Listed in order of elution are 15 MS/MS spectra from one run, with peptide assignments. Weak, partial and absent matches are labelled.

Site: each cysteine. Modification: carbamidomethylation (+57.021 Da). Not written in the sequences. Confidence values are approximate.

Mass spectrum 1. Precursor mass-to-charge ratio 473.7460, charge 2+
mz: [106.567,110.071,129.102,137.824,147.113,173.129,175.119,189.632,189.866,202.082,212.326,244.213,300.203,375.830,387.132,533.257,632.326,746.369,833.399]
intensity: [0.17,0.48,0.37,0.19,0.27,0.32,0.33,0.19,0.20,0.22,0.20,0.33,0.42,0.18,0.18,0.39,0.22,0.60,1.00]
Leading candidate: LSNVEQEK
Estimated confidence: confident, 98%
Not ruled out: nothing close
Precursor mass error: +0.8 ppm; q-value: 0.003; Protein: WD domain containing protein (EHI_168370, C4M4P7); Measured neutral mass: 945.477 Da; Stretches of unproven order: E5-E7
Annotation: y7 (833.399), y6 (746.369), y4 (533.257), y1-H2O (129.102), a2 (173.129), y1 (147.113), int SN (202.082), y5 (632.326)

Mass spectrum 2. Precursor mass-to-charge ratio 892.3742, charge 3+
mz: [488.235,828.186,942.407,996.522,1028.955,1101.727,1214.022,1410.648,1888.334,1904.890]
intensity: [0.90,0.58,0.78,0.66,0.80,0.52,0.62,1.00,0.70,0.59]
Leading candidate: TM(+15.99)NQENSSDNQPNEKPNDQPDEK
Estimated confidence: possible, 60%
Not ruled out: nothing close
Measured neutral mass: 2674.101 Da
Annotation: y12 (1410.648), y4 (488.235), y8 (942.407), y21++ (1214.022)

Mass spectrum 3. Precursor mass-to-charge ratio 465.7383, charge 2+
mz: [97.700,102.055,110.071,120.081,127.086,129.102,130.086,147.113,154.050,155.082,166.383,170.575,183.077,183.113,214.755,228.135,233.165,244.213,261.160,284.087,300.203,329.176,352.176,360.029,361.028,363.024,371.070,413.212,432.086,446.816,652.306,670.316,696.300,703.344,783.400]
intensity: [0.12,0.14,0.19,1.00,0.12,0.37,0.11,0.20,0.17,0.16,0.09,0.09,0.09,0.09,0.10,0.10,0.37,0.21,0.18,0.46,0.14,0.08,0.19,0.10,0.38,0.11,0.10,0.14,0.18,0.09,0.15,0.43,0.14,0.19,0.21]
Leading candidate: FLEQHEK
Estimated confidence: likely, 70%
Not ruled out: nothing close
Measured neutral mass: 929.462 Da
Annotation: imm. F (120.081), y5 (670.316), y1-H2O (129.102), a2 (233.165), y6 (783.400), y1 (147.113), imm. H (110.071), b2 (261.160), y5-H2O (652.306), y3 (413.212), imm. E (102.055), y1-NH3 (130.086)

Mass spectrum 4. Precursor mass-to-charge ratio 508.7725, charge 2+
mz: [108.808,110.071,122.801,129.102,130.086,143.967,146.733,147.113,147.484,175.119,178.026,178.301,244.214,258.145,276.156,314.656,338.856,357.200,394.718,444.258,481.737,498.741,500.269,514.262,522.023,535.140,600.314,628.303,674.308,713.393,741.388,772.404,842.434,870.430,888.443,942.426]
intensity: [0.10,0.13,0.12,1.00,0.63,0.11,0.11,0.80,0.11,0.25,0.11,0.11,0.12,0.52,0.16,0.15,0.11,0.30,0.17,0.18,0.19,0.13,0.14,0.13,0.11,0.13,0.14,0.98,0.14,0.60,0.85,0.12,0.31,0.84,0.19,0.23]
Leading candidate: IDRENIEK
Estimated confidence: likely, 80%
Not ruled out: nothing close
Measured neutral mass: 1015.530 Da
Annotation: y1-H2O (129.102), b5 (628.303), b6 (741.388), b7 (870.430), y1 (147.113), y1-NH3 (130.086), a6 (713.393), y2-H2O (258.145), a7 (842.434), y6++ (394.718), y2 (276.156), b5++ (314.656), a5 (600.314), b4 (514.262)

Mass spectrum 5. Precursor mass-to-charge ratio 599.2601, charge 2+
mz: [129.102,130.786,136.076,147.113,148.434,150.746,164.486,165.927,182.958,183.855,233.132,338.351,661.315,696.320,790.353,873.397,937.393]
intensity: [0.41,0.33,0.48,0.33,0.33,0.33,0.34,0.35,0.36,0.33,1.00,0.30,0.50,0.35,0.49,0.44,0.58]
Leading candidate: M(+15.99)LM(+15.99)EAEENAK
Estimated confidence: probable, 90%
Not ruled out: nothing close
Precursor mass error: +0.3 ppm; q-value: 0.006; Protein: Vacuolar ATP synthase subunit G (EHI_086230, C4M378); Measured neutral mass: 1196.506 Da; Stretches of unproven order: M1-L2, A5-A9
Annotation: a2 (233.132), y8 (937.393), y6 (661.315), y7 (790.353), y8-CH4SO (873.397), y1-H2O (129.102), y1 (147.113)

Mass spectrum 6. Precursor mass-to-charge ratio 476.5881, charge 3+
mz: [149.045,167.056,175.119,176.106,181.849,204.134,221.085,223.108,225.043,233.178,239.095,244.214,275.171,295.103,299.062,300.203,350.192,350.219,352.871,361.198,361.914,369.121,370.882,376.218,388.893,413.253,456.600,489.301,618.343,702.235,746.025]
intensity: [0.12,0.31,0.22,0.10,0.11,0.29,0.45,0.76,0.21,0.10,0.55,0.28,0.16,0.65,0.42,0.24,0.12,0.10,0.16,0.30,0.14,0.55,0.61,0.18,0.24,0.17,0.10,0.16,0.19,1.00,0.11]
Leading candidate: KHEVTSQELTAGK
Estimated confidence: probable, 90%
Not ruled out: nothing close
Precursor mass error: +0.6 ppm; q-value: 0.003; Protein: Gelsolin repeat protein, putative (EHI_009570, C4LZ32); Measured neutral mass: 1426.742 Da; Stretches of unproven order: K1-Q7, G12-K13
Annotation: y2 (204.134), y6 (618.343), y4 (376.218), y3 (275.171), y5 (489.301)

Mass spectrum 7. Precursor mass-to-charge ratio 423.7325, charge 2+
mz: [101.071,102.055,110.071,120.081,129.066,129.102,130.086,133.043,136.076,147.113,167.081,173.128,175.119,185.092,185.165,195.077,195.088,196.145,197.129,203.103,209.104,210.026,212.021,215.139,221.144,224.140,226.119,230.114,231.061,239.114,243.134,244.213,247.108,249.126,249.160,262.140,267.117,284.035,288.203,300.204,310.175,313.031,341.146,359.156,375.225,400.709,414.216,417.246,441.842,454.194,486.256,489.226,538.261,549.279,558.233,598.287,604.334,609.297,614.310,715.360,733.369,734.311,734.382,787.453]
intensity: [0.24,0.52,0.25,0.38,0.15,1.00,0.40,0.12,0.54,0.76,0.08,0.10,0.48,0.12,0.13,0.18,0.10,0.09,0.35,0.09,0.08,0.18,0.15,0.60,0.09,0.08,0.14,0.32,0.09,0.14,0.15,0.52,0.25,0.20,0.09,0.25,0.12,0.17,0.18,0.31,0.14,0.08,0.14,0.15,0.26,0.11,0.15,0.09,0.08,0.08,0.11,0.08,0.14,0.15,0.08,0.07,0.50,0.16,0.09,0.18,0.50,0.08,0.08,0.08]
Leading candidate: IETQIDK
Estimated confidence: probable, 85%
Not ruled out: nothing close
Precursor mass error: +1.2 ppm; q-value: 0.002; Measured neutral mass: 845.450 Da; Stretches of unproven order: T3-Q4
Annotation: y1-H2O (129.102), y1 (147.113), a2 (215.139), imm. E (102.055), y5 (604.334), y6 (733.369), y1-NH3 (130.086), y3 (375.225), y2 (262.140), imm. Q (101.071), y6-H2O (715.360), b2 (243.134), int ETQ (359.156), int ETQ-H2O (341.146), y4-NH3 (486.256)

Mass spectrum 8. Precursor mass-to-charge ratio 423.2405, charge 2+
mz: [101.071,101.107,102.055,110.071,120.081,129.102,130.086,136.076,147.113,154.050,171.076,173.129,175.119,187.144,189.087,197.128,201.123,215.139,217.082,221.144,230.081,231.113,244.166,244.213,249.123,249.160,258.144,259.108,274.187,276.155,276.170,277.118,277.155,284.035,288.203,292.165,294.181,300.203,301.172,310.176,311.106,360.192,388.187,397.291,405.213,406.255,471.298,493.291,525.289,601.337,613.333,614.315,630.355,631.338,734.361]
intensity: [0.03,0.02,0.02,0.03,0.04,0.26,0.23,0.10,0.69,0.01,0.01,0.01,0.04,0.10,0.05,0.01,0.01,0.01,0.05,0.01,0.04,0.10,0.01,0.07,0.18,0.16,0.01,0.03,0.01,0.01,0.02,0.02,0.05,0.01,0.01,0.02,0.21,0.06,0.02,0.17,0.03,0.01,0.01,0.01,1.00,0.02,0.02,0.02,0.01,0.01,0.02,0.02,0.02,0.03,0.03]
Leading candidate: unassigned
Measured neutral mass: 844.466 Da

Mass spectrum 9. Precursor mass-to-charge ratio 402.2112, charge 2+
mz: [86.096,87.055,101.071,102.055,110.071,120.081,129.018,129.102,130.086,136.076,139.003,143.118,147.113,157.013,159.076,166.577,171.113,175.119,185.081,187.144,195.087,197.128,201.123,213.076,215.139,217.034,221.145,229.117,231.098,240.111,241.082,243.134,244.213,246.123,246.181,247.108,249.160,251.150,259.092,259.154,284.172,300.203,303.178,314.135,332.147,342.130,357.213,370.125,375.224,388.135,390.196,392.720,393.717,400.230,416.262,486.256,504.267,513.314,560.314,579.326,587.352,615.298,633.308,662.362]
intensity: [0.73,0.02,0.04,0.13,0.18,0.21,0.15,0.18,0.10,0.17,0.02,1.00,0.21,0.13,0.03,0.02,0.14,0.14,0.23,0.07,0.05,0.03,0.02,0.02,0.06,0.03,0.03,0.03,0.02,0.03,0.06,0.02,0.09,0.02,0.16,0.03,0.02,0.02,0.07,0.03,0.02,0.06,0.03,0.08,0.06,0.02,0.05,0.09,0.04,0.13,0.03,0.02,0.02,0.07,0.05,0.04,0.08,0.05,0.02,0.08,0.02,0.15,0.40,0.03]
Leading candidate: GLEEEVK
Estimated confidence: probable, 90%
Not ruled out: nothing close
Precursor mass error: +0.7 ppm; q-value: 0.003; Protein: Myosin heavy chain (EHI_110180, C4LU72); Measured neutral mass: 802.408 Da; Stretches of unproven order: G1-L2
Annotation: a2 (143.118), imm. L/I (86.096), y5 (633.308), y1 (147.113), y1-H2O (129.102), y2 (246.181), y5-H2O (615.298), b2 (171.113), int EEE (388.135), imm. E (102.055), y1-NH3 (130.086), int EEE-H2O (370.125), y4 (504.267), int EE (259.092), int LE-CO (215.139), int EE-H2O (241.082), y3-H2O (357.213), y3 (375.224), y4-H2O (486.256), int EV (229.117), int EE-CO (231.098), int LE (243.134), int EV-CO (201.123)

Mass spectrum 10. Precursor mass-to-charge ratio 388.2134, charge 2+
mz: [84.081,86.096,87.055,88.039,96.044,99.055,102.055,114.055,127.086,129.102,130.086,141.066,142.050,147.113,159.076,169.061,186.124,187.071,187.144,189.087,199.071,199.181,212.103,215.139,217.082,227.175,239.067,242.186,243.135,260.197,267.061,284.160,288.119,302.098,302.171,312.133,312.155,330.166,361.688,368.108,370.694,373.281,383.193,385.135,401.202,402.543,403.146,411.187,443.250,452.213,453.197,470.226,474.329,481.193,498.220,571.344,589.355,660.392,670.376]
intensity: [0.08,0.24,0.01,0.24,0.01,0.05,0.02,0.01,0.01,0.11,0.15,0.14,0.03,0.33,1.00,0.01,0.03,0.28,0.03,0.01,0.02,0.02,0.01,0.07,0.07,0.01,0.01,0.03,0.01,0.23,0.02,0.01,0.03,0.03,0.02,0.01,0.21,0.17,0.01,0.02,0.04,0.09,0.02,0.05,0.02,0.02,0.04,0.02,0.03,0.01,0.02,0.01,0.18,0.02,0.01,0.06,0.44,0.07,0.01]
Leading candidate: DASELIK
Estimated confidence: probable, 85%
Not ruled out: nothing close
Precursor mass error: -0.1 ppm; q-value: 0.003; Protein: Uncharacterized protein (EHI_151880, C4LSM8); Measured neutral mass: 774.412 Da; Stretches of unproven order: S3-E4
Annotation: a2 (159.076), y5 (589.355), y1 (147.113), b2 (187.071), a1 (88.039), imm. L/I (86.096), y2 (260.197), int SEL-H2O (312.155), int SEL (330.166), y1-NH3 (130.086), y1-H2O (129.102), y3 (373.281), imm. K-NH3 (84.081), y6 (660.392), int SE (217.082), int EL-CO (215.139), y5-H2O (571.344), b4-H2O (385.135), b4 (403.146), int SELI (443.250), y2-H2O (242.186), int ASE (288.119), int LI-CO (199.181), int SE-H2O (199.071), int ASEL (401.202), imm. E (102.055), b5-H2O (498.220), int SE-CO (189.087), b2-H2O (169.061), int LI (227.175), int EL (243.135)

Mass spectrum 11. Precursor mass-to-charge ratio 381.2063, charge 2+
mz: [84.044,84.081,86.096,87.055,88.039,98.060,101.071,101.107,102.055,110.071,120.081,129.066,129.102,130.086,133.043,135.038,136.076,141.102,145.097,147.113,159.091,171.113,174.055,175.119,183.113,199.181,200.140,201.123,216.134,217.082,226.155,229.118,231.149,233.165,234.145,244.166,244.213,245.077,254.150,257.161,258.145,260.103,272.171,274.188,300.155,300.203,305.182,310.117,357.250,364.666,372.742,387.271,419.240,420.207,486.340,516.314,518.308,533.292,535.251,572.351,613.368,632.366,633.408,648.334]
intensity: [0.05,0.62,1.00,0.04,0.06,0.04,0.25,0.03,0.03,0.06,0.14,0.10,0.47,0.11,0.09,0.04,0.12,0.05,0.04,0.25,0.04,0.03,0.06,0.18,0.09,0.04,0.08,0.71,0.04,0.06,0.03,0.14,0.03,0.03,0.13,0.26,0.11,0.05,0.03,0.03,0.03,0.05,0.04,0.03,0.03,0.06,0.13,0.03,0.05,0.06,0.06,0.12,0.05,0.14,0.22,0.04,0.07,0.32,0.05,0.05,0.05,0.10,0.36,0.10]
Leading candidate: DLLDASK
Estimated confidence: probable, 90%
Not ruled out: nothing close
Precursor mass error: +1.8 ppm; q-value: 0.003; Measured neutral mass: 760.398 Da; Stretches of unproven order: D1-L2
Annotation: imm. L/I (86.096), a2 (201.123), imm. K-NH3 (84.081), y1-H2O (129.102), y5 (533.292), y1 (147.113), b2 (229.118), y4 (420.207), y2 (234.145), y3 (305.182), y1-NH3 (130.086), a1 (88.039), y2-H2O (216.134), int LDA (300.155), imm. K (101.107), y5-H2O++ (258.145)

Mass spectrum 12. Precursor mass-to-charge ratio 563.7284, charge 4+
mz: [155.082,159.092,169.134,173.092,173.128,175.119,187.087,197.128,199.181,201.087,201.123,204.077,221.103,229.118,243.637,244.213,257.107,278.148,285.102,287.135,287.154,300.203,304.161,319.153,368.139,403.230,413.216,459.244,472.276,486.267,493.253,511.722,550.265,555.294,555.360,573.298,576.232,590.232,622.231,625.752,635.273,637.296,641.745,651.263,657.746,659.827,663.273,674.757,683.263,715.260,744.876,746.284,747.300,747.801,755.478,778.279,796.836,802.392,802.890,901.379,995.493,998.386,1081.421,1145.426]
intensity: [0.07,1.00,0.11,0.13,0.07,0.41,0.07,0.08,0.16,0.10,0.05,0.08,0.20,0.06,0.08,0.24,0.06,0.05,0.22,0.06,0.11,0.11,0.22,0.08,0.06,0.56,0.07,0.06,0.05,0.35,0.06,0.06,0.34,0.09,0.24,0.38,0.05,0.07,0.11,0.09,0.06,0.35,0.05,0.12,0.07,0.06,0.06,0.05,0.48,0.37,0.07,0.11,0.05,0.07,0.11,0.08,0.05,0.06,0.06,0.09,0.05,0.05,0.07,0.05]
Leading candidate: no confident match
Measured neutral mass: 2250.884 Da

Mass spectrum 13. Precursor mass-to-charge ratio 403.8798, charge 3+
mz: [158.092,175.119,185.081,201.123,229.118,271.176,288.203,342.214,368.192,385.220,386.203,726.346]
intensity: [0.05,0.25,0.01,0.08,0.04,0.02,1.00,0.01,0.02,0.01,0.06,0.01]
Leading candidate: unknown
Measured neutral mass: 1208.618 Da

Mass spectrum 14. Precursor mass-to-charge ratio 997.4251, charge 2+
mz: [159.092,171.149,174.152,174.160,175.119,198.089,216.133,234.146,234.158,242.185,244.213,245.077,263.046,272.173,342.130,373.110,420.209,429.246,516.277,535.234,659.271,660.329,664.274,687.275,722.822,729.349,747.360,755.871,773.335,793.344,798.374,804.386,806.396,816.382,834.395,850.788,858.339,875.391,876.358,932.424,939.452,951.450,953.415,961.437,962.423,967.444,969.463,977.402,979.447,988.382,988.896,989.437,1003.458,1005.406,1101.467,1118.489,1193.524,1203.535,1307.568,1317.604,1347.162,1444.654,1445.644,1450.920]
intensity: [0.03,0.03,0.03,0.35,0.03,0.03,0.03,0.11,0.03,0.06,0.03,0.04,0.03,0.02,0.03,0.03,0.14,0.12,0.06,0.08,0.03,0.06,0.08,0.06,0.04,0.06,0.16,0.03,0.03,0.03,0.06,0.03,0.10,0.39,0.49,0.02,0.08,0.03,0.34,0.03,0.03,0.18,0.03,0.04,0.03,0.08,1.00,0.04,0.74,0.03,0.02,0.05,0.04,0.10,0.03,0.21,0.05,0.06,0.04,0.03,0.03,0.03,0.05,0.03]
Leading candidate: DEFGTHNGFIPDENGESK selected as M+1
Estimated confidence: possible, 40%
Not ruled out: nothing close
Measured neutral mass: 1992.836 Da (M+1 peak)
Annotation: b10 (1118.489), y4 (420.209), y2 (234.146), b9 (1005.406), b8 (858.339), b6 (687.275), b2 (245.077), b10-NH3 (1101.467), b9-NH3 (988.382), y2-H2O (216.133)

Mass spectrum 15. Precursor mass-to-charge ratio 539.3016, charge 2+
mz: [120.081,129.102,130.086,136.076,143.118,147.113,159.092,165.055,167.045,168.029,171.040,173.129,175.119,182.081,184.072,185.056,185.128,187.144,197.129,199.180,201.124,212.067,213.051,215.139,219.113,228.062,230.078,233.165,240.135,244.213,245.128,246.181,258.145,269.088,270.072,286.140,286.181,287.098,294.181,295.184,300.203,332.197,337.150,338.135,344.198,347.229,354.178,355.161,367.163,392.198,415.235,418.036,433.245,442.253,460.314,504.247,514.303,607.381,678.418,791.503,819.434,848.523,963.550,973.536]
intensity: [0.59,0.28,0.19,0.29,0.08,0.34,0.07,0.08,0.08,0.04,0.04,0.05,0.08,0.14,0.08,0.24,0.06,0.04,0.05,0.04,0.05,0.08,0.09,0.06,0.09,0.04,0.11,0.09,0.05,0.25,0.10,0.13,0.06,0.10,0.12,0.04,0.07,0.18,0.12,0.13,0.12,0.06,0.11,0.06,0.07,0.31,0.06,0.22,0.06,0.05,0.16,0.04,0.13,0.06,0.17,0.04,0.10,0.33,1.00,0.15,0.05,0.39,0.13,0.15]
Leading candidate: NDPTIKYVK
Estimated confidence: likely, 65%
Not ruled out: nothing close
Measured neutral mass: 1076.589 Da
Annotation: y7 (848.523), y1 (147.113), imm. Y (136.076), y1-H2O (129.102), y1-NH3 (130.086), y8 (963.550), y2 (246.181), b2 (230.078), b2-NH3 (213.051), b2-H2O (212.067)

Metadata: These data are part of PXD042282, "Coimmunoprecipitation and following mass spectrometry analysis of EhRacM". Taxon: Entamoeba histolytica HM-1:IMSS. The sample: strain: HM-1:IMSS; material: trophozoites; genotype: HA-EhRacM overexpression; treatment: DSP crosslinking; medium: BIS medium; extract: anti-HA co-immunoprecipitation eluate. Protein cleavage by trypsin. Instrument = Orbitrap Fusion Lumos.